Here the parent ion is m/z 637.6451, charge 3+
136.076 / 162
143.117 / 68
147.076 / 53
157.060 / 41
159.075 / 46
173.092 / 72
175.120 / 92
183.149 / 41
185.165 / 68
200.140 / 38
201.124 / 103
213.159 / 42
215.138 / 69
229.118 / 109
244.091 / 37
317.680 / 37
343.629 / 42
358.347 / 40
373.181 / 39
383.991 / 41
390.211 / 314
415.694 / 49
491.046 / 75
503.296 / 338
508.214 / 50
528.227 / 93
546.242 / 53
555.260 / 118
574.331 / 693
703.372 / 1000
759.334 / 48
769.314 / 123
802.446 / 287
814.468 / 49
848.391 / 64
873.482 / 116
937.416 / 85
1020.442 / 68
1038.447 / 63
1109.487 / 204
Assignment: SSSPADHSPATAVEAITNR, 99%
Calculated monoisotopic mass: 1909.9130 Da
Precursor error: +0.3 ppm
Backbone bonds with an ion: 8 of 18
Observed mass: 1909.913 Da
Fragment ions:
136.076 / 162 "?"
143.117 / 68 "?"
147.076 / 53 "a2"
157.060 / 41 "b2-H2O"
159.075 / 46 "?"
173.092 / 72 "AT internal"
175.120 / 92 "y1"
183.149 / 41 "?"
185.165 / 68 "?"
200.140 / 38 "?"
201.124 / 103 "VE-CO internal"
213.159 / 42 "?"
215.138 / 69 "IT internal"
229.118 / 109 "VE internal"
244.091 / 37 "b3-H2O"
317.680 / 37 "?"
343.629 / 42 "?"
358.347 / 40 "?"
373.181 / 39 "y3-NH3"
383.991 / 41 "?"
390.211 / 314 "y3"
415.694 / 49 "?"
491.046 / 75 "?"
503.296 / 338 "y4"
508.214 / 50 "PADHS internal"
528.227 / 93 "?"
546.242 / 53 "b12-H2O++"
555.260 / 118 "?"
574.331 / 693 "y5"
703.372 / 1000 "y6"
759.334 / 48 "?"
769.314 / 123 "b8"
802.446 / 287 "y7"
814.468 / 49 "?"
848.391 / 64 "?"
873.482 / 116 "y8"
937.416 / 85 "?"
1020.442 / 68 "b11-H2O"
1038.447 / 63 "b11"
1109.487 / 204 "b12"

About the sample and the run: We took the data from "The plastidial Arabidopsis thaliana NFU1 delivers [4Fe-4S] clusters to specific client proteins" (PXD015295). The sample originates from Arabidopsis thaliana. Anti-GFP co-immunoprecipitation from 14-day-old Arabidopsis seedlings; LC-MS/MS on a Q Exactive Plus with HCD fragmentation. Protease used: trypsin. The software merged each recognised isotope cluster into one peak at charge 1.